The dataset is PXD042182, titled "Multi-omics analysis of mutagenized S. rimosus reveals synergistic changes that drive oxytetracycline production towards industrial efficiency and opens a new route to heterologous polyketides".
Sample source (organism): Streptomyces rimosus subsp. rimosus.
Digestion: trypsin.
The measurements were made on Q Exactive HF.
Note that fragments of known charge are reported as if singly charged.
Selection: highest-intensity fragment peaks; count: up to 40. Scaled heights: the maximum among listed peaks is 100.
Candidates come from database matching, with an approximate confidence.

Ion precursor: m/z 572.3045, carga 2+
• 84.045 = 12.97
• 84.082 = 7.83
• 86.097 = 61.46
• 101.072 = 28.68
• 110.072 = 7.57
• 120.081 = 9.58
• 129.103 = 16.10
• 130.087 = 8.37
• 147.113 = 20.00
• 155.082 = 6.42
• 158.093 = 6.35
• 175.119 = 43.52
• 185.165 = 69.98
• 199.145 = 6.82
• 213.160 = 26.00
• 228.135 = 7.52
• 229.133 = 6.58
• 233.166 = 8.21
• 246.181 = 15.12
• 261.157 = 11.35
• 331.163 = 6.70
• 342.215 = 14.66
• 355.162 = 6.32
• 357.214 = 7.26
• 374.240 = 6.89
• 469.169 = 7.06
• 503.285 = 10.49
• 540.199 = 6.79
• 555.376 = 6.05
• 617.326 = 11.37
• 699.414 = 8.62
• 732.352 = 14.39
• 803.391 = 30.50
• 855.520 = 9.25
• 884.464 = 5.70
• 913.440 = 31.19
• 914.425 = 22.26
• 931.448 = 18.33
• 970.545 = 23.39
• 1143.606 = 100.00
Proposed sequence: LVQADNGAEVK
Est. probability: 99%
PTMs: none
Formula: C48H82N14O18
Backbone bonds with an ion: 7 of 10
From protein: L,D-transpeptidase LppS (lppS6, A0ABY3Z6Q7)
Position in protein: 97-107
Protein's organism: Streptomyces rimosus
Ion assignments: 147.11 -> y1; 246.18 -> y2; 503.29 -> y5; 617.33 -> y6; 732.35 -> y7; 803.39 -> y8; 931.45 -> y9; 213.16 -> b2; 129.10 -> y1-H2O; 130.09 -> y1-NH3; 357.21 -> y3-H2O; 913.44 -> y9-H2O; 914.43 -> y9-NH3; 185.17 -> a2; 1143.61 -> parent; 228.14 -> int(VQ); 84.05 -> imm E-H2O; 84.08 -> imm K-NH3; 86.10 -> imm L/I; 101.07 -> imm Q